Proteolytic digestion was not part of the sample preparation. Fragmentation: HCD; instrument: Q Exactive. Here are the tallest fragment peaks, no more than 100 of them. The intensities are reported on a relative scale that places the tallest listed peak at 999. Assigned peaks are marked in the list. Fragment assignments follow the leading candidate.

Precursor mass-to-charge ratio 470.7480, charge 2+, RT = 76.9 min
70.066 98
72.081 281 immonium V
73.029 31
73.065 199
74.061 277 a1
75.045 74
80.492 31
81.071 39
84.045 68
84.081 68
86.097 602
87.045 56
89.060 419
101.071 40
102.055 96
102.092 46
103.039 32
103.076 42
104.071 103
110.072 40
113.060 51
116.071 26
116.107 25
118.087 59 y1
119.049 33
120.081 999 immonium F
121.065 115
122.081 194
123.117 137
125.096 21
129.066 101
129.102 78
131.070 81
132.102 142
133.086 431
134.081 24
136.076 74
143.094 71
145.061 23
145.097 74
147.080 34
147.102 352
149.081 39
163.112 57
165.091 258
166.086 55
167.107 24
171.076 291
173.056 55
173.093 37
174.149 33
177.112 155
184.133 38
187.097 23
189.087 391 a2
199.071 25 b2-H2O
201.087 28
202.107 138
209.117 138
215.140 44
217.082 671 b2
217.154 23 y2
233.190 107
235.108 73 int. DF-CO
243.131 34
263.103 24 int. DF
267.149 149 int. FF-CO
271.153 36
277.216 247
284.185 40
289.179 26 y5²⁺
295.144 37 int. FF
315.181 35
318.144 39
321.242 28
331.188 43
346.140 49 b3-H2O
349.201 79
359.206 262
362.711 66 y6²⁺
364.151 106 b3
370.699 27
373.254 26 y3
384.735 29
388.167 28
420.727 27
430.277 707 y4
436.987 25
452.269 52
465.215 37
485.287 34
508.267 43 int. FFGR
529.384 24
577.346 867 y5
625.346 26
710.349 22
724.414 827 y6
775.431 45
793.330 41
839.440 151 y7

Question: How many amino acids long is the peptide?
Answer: The peptide is 8 residues long.

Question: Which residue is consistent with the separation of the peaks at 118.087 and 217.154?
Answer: Subtraction gives 99.067, which matches the residue mass of valine (V) (99.068).

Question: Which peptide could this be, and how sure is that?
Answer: TDFFGRVV, firm, 99%

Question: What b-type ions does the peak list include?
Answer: b2 and b3.

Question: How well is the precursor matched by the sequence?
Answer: The calculated m/z is 470.7480, so the error is 0.0 ppm.

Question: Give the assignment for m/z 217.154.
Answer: m/z: 217.154 | Ion: y2 | Description: the last 2 residues (VV), charge 1+